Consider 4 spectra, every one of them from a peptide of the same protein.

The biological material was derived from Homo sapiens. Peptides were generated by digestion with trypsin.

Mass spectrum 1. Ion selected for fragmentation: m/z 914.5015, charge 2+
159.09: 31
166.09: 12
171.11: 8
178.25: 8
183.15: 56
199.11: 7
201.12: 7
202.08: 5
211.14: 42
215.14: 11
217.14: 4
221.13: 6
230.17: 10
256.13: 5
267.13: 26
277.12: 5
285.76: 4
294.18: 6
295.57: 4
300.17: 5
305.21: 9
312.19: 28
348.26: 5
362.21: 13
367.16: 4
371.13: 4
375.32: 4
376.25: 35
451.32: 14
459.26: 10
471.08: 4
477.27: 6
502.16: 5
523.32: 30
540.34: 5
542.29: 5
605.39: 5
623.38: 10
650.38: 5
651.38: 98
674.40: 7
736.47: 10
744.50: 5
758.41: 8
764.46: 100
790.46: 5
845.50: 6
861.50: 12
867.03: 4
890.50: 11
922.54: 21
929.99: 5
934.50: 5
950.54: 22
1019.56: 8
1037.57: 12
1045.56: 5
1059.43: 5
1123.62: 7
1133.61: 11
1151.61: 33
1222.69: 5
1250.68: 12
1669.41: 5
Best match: [+304.2071]-AFQLWSNVTPLTF 99%
Annotated peaks:
immonium W	159.09
y1	166.09
int. TP-CO	171.11
int. PL-CO	183.15
int. TP	199.11
int. VT	201.12
int. SN	202.08
int. PL	211.14
int. LT	215.14
y2	267.13
int. TPL-H2O	294.18
int. LW	300.17
cleaved tag	305.21
int. TPL	312.19
a1	348.26
y3-H2O	362.21
b1	376.25
y4-H2O	459.26
y4	477.27
b2	523.32
a3	623.38
b3	651.38
a4	736.47
b4	764.46
a5	922.54
b5	950.54
b6-H2O	1019.56
b6	1037.57
a7	1123.62
b7-H2O	1133.61
b7	1151.61
a8	1222.69
b8	1250.68

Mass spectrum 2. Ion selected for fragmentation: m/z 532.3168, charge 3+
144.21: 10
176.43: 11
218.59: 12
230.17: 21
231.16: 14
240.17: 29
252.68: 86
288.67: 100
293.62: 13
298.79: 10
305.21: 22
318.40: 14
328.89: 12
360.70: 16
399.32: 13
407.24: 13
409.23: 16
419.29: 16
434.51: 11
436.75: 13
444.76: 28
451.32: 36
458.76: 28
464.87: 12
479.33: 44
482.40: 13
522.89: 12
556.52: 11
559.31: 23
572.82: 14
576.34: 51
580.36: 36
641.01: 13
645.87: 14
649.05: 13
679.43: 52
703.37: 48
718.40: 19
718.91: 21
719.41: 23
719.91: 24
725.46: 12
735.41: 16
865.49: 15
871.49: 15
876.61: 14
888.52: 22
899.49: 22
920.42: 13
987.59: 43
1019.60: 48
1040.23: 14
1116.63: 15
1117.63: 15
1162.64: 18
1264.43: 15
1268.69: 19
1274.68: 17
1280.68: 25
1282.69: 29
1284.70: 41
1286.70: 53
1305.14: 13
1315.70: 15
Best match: [+304.2071]-RN[+0.9840]SGPVVEK[+304.2071] 99%
Annotated peaks:
b1^2+	231.16
b2^2+	288.67
cleaved tag	305.21
b4^2+	360.70
b5^2+	409.23
y1	451.32
b6^2+	458.76
b2-NH3	559.31
b8^2+	572.82
b2	576.34
y2	580.36
y3	679.43
b4-NH3	703.37
b6-NH3	899.49
y7	1019.60

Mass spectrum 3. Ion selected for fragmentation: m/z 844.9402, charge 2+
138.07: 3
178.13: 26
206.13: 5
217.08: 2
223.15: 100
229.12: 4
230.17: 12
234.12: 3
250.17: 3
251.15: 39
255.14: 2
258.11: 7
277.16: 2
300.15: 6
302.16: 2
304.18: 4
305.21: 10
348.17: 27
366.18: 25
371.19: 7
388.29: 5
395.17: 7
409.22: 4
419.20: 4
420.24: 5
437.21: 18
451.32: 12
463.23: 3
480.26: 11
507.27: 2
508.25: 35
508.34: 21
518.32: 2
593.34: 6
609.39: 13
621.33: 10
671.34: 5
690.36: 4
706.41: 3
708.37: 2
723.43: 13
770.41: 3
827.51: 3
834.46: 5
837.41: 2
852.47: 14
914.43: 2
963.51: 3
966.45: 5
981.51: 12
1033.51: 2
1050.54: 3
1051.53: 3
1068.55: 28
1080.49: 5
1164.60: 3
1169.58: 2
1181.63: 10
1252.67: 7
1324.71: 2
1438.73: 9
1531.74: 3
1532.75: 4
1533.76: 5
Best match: HIDAALSEENTGK[+304.2071] 99%
Annotated peaks:
int. SE	217.08
a2	223.15
int. ID	229.12
b2	251.15
int. DAA	258.11
int. IDA	300.15
cleaved tag	305.21
b3-H2O	348.17
b3	366.18
int. IDAA	371.19
a4	409.22
b8^2+	419.20
b4	437.21
y1	451.32
a5	480.26
b5	508.25
y2	508.34
a6	593.34
y3	609.39
b6	621.33
b7-H2O	690.36
y4-NH3	706.41
b7	708.37
y4	723.43
y5-H2O	834.46
b8	837.41
y5	852.47
y6-H2O	963.51
b9	966.45
y6	981.51
y7-H2O	1050.54
y7-NH3	1051.53
y7	1068.55
b10	1080.49
y8-NH3	1164.60
y8	1181.63
y9	1252.67
y11	1438.73

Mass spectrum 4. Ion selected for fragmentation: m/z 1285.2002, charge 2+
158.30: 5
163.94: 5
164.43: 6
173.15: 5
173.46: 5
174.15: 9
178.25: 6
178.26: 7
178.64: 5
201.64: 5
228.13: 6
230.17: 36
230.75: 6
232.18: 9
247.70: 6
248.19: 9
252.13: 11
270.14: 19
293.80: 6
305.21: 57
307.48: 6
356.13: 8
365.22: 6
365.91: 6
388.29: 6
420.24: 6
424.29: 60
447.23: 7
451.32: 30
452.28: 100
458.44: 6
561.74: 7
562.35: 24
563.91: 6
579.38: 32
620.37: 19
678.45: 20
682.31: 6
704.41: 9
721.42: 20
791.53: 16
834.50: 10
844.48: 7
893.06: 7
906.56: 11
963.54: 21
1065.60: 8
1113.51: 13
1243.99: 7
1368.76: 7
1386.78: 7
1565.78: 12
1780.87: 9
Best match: [+304.2071]-FPATLETQEQDVDLVQK[+304.2071] 99%
Annotated peaks:
int. VQ	228.13
int. PAT-H2O	252.13
int. PAT	270.14
cleaved tag	305.21
a1	424.29
y1	451.32
b1	452.28
y2-NH3	562.35
y2	579.38
b3	620.37
y3	678.45
b4	721.42
y4	791.53
b5	834.50
y5	906.56
b6	963.54

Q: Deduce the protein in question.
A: Interstitial collagenase (MMP1, P03956).

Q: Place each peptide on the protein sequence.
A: FPATLETQEQDVDLVQK (20-36), RNSGPVVEK (55-63), AFQLWSNVTPLTF (137-149), HIDAALSEENTGK (376-388).

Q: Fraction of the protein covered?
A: The peptides include 52 of the 469 residues of the protein (11%).